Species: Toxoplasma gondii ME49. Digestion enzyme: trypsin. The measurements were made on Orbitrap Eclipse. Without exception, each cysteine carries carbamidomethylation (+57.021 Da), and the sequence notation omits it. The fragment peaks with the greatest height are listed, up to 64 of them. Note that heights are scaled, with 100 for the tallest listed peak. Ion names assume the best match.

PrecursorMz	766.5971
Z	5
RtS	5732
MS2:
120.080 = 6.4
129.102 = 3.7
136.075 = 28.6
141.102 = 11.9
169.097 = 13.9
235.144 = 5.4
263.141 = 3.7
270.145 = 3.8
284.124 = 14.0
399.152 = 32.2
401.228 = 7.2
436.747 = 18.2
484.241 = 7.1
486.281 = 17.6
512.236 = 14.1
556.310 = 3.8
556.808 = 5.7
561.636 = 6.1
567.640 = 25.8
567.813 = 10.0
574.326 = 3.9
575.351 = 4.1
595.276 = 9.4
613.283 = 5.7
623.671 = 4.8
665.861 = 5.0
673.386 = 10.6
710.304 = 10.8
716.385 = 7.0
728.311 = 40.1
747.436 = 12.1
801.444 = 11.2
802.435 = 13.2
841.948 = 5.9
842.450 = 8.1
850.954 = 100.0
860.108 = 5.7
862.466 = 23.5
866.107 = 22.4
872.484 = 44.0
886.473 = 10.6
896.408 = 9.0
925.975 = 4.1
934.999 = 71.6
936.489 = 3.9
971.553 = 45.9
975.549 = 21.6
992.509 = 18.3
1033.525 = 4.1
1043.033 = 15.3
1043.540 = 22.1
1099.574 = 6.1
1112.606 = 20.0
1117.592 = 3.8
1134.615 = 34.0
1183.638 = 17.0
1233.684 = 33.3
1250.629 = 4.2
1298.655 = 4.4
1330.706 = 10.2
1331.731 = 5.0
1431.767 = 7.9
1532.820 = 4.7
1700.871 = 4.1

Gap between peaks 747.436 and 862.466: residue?
A residue mass of 115.027, that of aspartate (D), matches the observed gap of 115.030.

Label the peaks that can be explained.
* 120.080 = F immonium
* 136.075 = Y immonium
* 169.097 = b2-NH3
* 235.144 = b5-H2O^2
* 263.141 = int. VY
* 270.145 = int. PAT
* 284.124 = int. PAD
* 399.152 = int. PADD
* 401.228 = b8^2
* 436.747 = b9^2
* 486.281 = b10^2
* 512.236 = int. PADDL
* 556.310 = b6-H2O
* 556.808 = y10^2
* 567.640 = y16^3
* 567.813 = b11^2
* 574.326 = b6
* 575.351 = y5
* 613.283 = int. PADDLT
* 623.671 = y18^3
* 673.386 = b7
* 716.385 = y13^2
* 747.436 = y7
* 801.444 = b8
* 802.435 = y15^2
* 841.948 = y16-H2O^2
* 842.450 = y16-NH3^2
* 850.954 = y16^2
* 862.466 = y8
* 866.107 = y25^3
* 872.484 = b9
* 886.473 = y17^2
* 934.999 = y18^2
* 971.553 = b10
* 975.549 = y9
* 992.509 = y19^2
* 1043.033 = y20^2
* 1043.540 = y20^2 13C
* 1099.574 = y21^2
* 1112.606 = y10
* 1117.592 = b11-NH3
* 1134.615 = b11
* 1183.638 = y11
* 1233.684 = b12
* 1298.655 = y25^2
* 1330.706 = y12
* 1431.767 = y13
* 1532.820 = y14

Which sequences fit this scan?
1. KGSITSVQAVYVPADDLTDPAPATTFAHLDATTVLSR	99%